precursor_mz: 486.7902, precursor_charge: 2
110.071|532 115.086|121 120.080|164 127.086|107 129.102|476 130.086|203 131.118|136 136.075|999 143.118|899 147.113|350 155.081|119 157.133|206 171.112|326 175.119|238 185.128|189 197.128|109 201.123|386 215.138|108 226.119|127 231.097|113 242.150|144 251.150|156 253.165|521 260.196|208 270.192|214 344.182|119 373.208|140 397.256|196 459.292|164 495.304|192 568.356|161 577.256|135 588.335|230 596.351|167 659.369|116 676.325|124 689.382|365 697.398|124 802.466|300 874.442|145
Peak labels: 147.113 = y(1)+ +K, 459.292 = y(4)+ +LQA, 588.335 = y(5)+ +E, 689.382 = y(6)+ +T, 802.466 = y(7)+ +L, 171.112 = b(2)+ +AV, 129.102 = y(1)-H2O+, 130.086 = y(1)-NH3+, 201.123 = y(2)-NH3+, 143.118 = a(2)+, 344.182 = internal-LTE
Proposed sequence: AVLTELQAK
Reliability: confident, 99%
Monoisotopic mass: 971.5651 Da
Error: +0.7 ppm
Matched intensity: 39%
Cleavages seen: 5 of 8
Protein: Activating transcription factor 7-interacting protein 1 (Atf7ip, Q7TT18)
Neutral mass: 971.566 Da
Further peaks fit a co-eluting peptide: LRPQTYDLQESNVHLK, 4+, precursor 486.01. Ions: 260.196 = y(2)+, 270.192 = b(2)+, 397.256 = y(3)+, 495.304 = b(4)+, 596.351 = b(5)+, 697.398 = y(6)+, 874.442 = b(7)+

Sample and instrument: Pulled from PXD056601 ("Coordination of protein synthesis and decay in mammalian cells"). Sample source (organism): Mus musculus. FASP digestion (TCEP reduction, iodoacetamide alkylation, trypsin/LysC), C18 StageTip desalting; nanoLC on 50 cm C18 column, 150 min gradient, Orbitrap Exploris 480, data-dependent HCD acquisition, label-free quantification. The proteins were cleaved with trypsin. Acquisition: HCD on Orbitrap Exploris 480.